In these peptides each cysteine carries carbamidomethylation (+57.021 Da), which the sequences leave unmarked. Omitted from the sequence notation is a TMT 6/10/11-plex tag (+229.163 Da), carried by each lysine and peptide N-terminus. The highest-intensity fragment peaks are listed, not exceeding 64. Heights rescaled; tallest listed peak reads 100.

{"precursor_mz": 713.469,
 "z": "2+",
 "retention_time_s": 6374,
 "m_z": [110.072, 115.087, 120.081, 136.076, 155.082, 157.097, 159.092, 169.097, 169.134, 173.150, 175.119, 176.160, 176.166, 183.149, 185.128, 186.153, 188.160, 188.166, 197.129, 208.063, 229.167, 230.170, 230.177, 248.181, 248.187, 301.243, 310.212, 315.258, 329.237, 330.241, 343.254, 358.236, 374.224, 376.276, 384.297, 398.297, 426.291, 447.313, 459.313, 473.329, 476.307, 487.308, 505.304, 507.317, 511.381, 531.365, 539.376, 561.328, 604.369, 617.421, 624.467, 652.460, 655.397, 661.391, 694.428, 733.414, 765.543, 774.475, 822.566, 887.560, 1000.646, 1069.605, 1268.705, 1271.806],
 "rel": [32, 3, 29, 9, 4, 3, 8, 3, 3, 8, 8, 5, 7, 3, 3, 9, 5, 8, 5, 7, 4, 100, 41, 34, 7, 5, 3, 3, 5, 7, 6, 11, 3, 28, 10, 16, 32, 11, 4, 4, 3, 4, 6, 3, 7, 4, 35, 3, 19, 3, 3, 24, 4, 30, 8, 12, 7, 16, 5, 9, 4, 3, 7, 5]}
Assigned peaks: intact tag 230.170; y1 376.276; a2 398.297; b2 426.291; y2 507.317; a3 511.381; b3 539.376; y3 604.369; a4 624.467; b4 652.460; y4 661.391; b5 765.543; y5 774.475; b6 822.566; y6 887.560; y7 1000.646
Possible sequences:
#1 PVIILGPMK | 0.99
PTMs: only the fixed ones
Chemical formula: C62[13C]8H122N12[15N]2O14S
Calculated monoisotopic mass: 1424.9195 Da
Cleavages seen: 7 of 8

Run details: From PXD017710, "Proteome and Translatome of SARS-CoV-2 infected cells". Organism of origin: Homo sapiens. Methanol/chloroform precipitation, urea lysis, LysC/trypsin digestion, C18 SepPak desalting, TMT labelling, pooling, high-pH reversed-phase fractionation (8 fractions); Q Exactive HF. Digestion protease: trypsin. MS instrument: Q Exactive HF | fragmentation: HCD.